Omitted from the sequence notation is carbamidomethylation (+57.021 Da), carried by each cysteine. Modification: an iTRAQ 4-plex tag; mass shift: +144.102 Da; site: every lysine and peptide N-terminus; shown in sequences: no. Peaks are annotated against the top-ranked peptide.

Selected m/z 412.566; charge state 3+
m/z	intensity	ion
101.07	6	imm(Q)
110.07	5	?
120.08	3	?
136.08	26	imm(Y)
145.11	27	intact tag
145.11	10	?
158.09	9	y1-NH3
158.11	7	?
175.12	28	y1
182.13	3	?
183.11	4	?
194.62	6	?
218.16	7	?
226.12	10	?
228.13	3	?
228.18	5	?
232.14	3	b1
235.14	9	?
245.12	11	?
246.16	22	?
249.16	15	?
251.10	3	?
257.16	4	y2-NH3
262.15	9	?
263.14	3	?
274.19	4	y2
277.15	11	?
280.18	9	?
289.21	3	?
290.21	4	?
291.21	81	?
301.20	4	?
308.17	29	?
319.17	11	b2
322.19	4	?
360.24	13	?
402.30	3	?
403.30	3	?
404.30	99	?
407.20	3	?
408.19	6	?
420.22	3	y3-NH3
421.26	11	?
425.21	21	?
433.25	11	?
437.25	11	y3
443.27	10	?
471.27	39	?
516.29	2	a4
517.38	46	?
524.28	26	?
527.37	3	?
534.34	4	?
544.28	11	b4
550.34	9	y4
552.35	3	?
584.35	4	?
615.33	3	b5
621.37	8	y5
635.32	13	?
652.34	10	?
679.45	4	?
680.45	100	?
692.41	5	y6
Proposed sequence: SSPQAALYVR
Certainty: very high
Bond coverage: 8 of 9
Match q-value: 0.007
From protein: Hyaluronidase-5 (Hyal5, Q812F3)
Species: Mus musculus
Residues the ladder does not order: P3-Q4
Likely interfering peptide: TPQIQVYSR, 3+, precursor 412.57. Ions: y2 262.15, y3 425.21, b3 471.27, y4 524.28, b4 584.35, y5 652.34

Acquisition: Origin (species): Mus musculus. Experimental condition: material: sperm; itraq mix: Cmtm4 knockout and wild type. Protease for the digest: trypsin. Source instrument: Q Exactive.